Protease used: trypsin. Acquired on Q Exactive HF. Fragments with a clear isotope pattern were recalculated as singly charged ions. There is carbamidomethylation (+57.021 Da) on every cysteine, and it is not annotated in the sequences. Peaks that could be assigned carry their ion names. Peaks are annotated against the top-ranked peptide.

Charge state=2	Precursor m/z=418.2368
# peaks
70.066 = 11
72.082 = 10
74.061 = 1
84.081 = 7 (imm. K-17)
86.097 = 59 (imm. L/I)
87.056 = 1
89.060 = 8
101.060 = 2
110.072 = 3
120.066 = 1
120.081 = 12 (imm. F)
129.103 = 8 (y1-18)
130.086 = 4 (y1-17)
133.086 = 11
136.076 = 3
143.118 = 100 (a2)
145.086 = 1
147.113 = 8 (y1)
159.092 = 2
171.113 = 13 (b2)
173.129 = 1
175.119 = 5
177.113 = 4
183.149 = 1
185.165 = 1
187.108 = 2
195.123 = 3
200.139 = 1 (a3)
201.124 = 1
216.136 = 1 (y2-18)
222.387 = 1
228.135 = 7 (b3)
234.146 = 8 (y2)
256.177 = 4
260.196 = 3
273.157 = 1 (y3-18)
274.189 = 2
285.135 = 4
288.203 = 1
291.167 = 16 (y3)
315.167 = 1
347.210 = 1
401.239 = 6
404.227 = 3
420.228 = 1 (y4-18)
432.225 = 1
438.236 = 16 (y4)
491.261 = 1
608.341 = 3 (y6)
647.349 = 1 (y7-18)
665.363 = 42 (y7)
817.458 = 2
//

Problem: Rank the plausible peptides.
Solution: GLGGLFGSK
Probability: 99%
Alternative assignments: none

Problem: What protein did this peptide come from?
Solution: Uncharacterized protein (BJF96_g9733, A0AA45AHM1), residues 259 to 267; it is shared, with other genes numbering 2.

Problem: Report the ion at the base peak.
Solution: The signal at m/z 143.118 is annotated a2: the first 2 residues (GL), charge 1+, minus CO.

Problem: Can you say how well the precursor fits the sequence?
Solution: The mass error is -1.1 ppm, as the calculated m/z is 418.2373.

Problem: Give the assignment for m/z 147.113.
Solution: The signal at m/z 147.113 is annotated y1: the last residue (K), charge 1+.